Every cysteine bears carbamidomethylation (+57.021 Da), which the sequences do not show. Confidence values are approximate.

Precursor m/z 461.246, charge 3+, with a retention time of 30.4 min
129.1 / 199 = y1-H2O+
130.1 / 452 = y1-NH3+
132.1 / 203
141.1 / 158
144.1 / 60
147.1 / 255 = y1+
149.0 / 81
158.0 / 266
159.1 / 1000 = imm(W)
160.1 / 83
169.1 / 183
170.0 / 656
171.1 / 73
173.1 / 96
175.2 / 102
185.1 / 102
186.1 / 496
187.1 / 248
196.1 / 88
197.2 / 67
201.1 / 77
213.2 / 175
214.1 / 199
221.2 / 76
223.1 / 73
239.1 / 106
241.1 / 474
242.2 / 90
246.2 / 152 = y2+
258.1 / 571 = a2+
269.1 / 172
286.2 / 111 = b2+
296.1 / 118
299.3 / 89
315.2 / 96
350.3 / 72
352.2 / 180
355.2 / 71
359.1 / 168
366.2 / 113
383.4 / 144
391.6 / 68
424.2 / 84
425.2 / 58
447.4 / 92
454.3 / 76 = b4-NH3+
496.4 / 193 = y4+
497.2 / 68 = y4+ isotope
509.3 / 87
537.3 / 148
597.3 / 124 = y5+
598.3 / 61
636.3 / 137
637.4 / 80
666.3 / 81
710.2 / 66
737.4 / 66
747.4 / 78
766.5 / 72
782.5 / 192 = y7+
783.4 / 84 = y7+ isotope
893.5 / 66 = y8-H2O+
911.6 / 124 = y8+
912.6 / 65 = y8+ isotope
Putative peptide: WVNAEGQTHLVK (confident, 99%)
Modifications: none; Molecular formula: C62H96N18O18; Cleavages seen: 7 of 11; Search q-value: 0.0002; Species: Mycolicibacterium smegmatis; Order taken from the database: W1-V2, N3-A4, G6-Q7, H9-L10

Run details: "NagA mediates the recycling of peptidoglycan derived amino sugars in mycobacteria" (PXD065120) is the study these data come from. Organism: Mycolicibacterium smegmatis. Whole-cell proteomics of Mycobacterium smegmatis wild type and a nagA deletion mutant grown in 7H9 medium to mid-exponential phase. The study asks how loss of the GlcNAc-6-P deacetylase NagA changes cell wall related protein abundance. Conditions of this sample: material: whole cells; medium: Middlebrook 7H9; time: mid-exponential phase (OD600 0.8); genotype: nagA deletion mutant. The enzyme used for digestion was trypsin. What were the spectra measured on? Orbitrap Fusion. Expect fragment mass errors of up to 0.5 m/z.